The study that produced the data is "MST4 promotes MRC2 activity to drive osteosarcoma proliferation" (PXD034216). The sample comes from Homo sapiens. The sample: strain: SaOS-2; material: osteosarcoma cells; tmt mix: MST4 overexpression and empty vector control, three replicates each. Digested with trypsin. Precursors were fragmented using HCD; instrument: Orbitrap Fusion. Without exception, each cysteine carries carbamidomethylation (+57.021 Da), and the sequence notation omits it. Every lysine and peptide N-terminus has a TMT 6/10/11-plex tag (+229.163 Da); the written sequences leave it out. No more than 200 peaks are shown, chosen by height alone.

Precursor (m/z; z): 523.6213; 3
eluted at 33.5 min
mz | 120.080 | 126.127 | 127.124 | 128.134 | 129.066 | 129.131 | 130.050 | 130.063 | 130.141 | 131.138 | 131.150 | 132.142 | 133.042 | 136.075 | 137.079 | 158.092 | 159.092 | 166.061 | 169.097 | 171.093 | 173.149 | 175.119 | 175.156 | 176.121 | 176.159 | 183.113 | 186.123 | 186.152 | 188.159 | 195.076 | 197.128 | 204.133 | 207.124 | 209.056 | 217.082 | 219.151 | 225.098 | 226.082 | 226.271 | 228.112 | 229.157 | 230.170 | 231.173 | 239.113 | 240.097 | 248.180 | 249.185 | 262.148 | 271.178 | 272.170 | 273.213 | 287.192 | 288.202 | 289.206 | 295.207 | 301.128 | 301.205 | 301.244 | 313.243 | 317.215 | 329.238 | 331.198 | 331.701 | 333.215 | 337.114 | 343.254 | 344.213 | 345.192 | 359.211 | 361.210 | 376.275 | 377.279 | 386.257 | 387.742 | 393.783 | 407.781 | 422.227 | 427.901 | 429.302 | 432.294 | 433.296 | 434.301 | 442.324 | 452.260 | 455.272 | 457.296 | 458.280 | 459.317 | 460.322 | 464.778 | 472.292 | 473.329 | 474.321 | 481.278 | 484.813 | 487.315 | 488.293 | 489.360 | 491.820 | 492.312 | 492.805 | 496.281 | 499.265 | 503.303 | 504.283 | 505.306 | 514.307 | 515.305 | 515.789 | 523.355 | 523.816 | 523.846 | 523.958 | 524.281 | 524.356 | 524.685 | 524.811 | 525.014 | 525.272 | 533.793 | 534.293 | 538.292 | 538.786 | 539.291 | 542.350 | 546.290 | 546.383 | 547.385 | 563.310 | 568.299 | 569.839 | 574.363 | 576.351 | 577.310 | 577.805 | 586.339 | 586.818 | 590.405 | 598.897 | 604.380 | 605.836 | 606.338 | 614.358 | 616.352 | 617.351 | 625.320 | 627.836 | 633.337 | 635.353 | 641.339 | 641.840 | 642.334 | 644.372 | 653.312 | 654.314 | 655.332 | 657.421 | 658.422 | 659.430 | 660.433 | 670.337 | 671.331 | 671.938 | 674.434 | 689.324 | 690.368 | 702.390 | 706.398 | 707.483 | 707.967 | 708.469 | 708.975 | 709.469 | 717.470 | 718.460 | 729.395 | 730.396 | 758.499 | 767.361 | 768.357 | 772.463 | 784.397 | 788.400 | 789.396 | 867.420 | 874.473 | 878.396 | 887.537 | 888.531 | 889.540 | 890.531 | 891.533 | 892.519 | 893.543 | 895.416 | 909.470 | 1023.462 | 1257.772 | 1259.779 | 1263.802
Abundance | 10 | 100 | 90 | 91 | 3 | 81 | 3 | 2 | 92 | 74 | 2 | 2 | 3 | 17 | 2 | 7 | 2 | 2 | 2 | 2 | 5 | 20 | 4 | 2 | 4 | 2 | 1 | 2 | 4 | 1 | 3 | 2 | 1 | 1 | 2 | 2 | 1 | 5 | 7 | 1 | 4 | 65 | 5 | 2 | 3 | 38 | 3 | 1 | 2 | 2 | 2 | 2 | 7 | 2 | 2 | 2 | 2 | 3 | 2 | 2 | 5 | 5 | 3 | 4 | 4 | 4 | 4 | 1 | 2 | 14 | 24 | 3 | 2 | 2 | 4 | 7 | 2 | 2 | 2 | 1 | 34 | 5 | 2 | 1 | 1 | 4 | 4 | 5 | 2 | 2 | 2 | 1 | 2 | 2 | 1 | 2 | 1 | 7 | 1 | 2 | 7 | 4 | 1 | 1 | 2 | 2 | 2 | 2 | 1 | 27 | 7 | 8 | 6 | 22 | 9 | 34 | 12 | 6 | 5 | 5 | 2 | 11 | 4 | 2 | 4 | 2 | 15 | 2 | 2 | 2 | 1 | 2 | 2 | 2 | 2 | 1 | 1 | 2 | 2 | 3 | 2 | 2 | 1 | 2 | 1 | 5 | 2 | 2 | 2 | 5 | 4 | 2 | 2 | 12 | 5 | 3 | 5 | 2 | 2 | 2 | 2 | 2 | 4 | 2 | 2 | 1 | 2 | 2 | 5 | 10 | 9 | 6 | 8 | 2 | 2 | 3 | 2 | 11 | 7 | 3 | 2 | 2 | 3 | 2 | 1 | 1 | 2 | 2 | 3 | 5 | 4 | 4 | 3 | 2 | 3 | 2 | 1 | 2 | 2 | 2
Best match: MYENQQLGK (0.99)
Modifications: only the fixed ones | Calculated mass: 1567.8434 Da | Error: -0.9 ppm | Intensity explained: 54% | Cleavages seen: 7 of 8 | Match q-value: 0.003 | Protein match: Unconventional myosin-IXb (MYO9B, Q13459) | Location: 202-210 | Species: Homo sapiens | Measured neutral mass: 1567.842 Da
Peaks accounted for: 126.127 = reporter ion, 127.124 = reporter ion, 128.134 = reporter ion, 129.131 = reporter ion, 130.141 = reporter ion, 131.138 = reporter ion, 131.150 = reporter ion, 132.142 = reporter ion+i, 136.075 = immonium Y, 137.079 = immonium Y+i, 230.170 = cleaved tag, 231.173 = cleaved tag+i, 333.215 = a1, 361.210 = b1, 376.275 = y1, 377.279 = y1+i, 433.296 = y2, 434.301 = y2+i, 496.281 = a2, 546.383 = y3, 547.385 = y3+i, 625.320 = a3, 653.312 = b3, 654.314 = b3+i, 674.434 = y4, 767.361 = b4, 867.420 = a5, 878.396 = b5-NH3, 895.416 = b5, 1023.462 = b6